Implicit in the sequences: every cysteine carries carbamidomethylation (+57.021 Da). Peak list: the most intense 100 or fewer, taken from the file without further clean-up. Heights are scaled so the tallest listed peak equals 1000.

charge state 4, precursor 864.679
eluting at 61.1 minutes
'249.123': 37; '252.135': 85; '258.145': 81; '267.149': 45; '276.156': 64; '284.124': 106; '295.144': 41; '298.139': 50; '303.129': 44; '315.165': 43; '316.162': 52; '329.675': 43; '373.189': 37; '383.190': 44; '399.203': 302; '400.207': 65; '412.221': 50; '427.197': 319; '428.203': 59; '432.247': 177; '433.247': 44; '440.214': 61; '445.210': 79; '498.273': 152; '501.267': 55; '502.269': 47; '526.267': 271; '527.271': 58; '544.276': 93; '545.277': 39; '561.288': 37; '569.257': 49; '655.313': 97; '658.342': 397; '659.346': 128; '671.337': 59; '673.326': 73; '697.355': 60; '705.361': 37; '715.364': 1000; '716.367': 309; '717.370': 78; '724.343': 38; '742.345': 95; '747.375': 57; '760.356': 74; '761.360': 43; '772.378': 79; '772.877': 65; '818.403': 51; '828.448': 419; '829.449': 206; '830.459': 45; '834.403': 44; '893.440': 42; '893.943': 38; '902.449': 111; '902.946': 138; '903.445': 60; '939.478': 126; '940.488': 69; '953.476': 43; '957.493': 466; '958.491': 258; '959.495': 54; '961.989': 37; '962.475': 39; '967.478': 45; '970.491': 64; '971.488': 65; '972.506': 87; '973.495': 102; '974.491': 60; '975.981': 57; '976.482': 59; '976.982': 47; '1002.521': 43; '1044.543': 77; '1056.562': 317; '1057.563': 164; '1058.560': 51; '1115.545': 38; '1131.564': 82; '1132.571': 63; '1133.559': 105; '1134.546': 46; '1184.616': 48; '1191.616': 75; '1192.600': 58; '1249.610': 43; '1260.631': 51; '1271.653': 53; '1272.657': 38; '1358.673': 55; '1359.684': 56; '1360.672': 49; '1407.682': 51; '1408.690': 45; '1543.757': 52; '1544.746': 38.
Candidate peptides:
1. EPAFVESPLYKDQGIEFFSSQVELGPEGVEK | 99%
PTMs: none
Calculated mass: 3454.6820 Da
Matched intensity: 77%
Bonds covered: 20 of 30
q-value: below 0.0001
Protein match: Malate dehydrogenase (FUG_LOCUS477691, A0A2H3HBP4)
Position in protein: 267-297
Species: Gibberella zeae
Neutral mass: 3454.687 Da
Interpreted peaks: 258.145 y2-18, 267.149 internal FF-28, 276.156 y2, 284.124 internal GPE, 295.144 internal FF, 298.139 b3, 303.129 internal SSQ, 315.165 internal SQV, 329.675 y6^2+, 427.197 b4-18, 428.203 b4-18 13C, 432.247 y4, 433.247 y4 13C, 445.210 b4, 526.267 b5-18, 527.271 b5-18 13C, 544.276 b5, 545.277 b5 13C, 561.288 y5, 655.313 b6-18, 658.342 y6, 659.346 y6 13C, 671.337 y13-17^2+, 673.326 b6, 697.355 y7-18, 715.364 y7, 716.367 y7 13C, 717.370 y7 13C2, 742.345 b7-18, 760.356 b7, 761.360 b7 13C, 772.378 b14-18^2+, 772.877 b14-18^2+ 13C, 818.403 y15-17^2+, 828.448 y8, 829.449 y8 13C, 830.459 y8 13C2, 893.440 b16-18^2+, 893.943 b16-18^2+ 13C, 902.449 b16^2+, 902.946 b16^2+ 13C, 903.445 b16^2+ 13C2, 939.478 y9-18, 940.488 y9-18 13C, 957.493 y9, 958.491 y9 13C, 959.495 y9 13C2, 967.478 b17-17^2+, 970.491 b9, 971.488 y26^3+, 975.981 b17^2+, 976.482 b17^2+ 13C, 976.982 b17^2+ 13C2, 1056.562 y10, 1057.563 y10 13C, 1058.560 y10 13C2, 1115.545 b10-18, 1133.559 b10, 1184.616 y11, 1271.653 y12, 1272.657 y12 13C, 1358.673 y13, 1359.684 y13 13C, 1543.757 b14-18

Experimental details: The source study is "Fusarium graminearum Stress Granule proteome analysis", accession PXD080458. This sample is of Fusarium graminearum origin. The protease used was trypsin. For these measurements the instrument was Q Exactive.